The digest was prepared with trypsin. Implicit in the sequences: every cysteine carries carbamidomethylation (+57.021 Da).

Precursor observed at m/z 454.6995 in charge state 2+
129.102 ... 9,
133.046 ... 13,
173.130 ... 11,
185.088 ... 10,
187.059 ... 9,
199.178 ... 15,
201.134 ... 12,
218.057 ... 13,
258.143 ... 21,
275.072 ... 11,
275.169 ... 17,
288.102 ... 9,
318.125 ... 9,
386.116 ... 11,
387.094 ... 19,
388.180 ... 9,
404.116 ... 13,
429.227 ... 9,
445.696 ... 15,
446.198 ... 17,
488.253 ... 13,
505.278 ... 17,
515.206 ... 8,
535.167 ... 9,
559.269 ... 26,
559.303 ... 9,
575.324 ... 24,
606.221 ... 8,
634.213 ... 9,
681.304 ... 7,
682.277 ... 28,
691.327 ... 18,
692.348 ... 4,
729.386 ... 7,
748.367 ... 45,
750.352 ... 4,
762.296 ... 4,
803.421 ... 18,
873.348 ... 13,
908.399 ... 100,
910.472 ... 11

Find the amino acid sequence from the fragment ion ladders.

The neutral mass of the precursor (m/z 454.6995, 2+) is 907.384 Da.

y ladder (C-terminus first), start = water + proton (19.018):
y2 275.169: +256.151 = maybe K + Q; order not shown
y4 505.278: +230.109 = maybe E + T, or M + V; order not shown
y? 748.367: +243.089 = maybe D + Q, or E + N, or G + W; order not shown
Final y -> MH+: 160.02 = C(+57.02)

b series | from N-terminus | start H+ (1.007):
b2 218.057: +217.050 = maybe C(+57.02) + G; order not shown
b4 404.116: +186.059 = maybe A + D, or E + G; order not shown
b5 535.167: +131.051 = M
b7 762.296: +227.129 = maybe A + R, or L/I + N, or Q + V; order not shown
From the last b ion up to MH+ less water: 128.09 = K

Across the two ladders, b 218.057 to the complement of y 748.367: 57.02 = G
Across the two ladders, b 535.167 to the complement of y 275.169: 99.06 = V
Across the two ladders, b 762.296 to the complement of y 275.169: 128.07 = Q

The steps fix CG[186.059]MVQK, where a mass stands for residues that they leave open.

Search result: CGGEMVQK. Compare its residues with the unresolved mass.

186.059 Da is GE, whose residues add up to 186.064.
Its calculated mass is 907.389 Da, and the precursor gives 907.384.

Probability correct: 99%
Identified fragments: y(2) 275.169; y(4) 505.278; y(7) 748.367; b(2) 218.057; b(4) 404.116; b(5) 535.167; b(7) 762.296; y(1)-H2O 129.102; y(2)-NH3 258.143; y(4)-NH3 488.253; b(4)-H2O 386.116; precursor-H2O^2+ 445.696